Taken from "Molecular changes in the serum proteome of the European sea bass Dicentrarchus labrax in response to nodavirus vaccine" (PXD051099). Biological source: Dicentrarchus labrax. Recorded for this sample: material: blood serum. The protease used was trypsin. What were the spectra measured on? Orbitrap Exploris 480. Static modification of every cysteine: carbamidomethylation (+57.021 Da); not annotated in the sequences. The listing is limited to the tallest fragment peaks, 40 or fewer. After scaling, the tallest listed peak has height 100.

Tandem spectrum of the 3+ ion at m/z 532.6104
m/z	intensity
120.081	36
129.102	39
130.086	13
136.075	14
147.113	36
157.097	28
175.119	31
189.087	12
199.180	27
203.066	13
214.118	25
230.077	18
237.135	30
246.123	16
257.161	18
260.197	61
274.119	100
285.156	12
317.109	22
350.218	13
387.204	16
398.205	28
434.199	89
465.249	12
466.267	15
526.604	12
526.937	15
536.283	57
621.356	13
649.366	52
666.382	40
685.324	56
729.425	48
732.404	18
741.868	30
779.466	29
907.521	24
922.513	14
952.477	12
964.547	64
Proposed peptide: ILSGFVPDPESLKR with a potassium ion in place of a proton (+37.956 Da); the site is not settled [tentative, 40%]
Fragment assignments:
- y12^2+, 685.324
- y6, 729.425
- imm(F), 120.081
- y1, 175.119
- y13^2+, 741.868
- a2, 199.180
- precursor-NH3^3+, 526.937
- precursor-H2O^3+, 526.604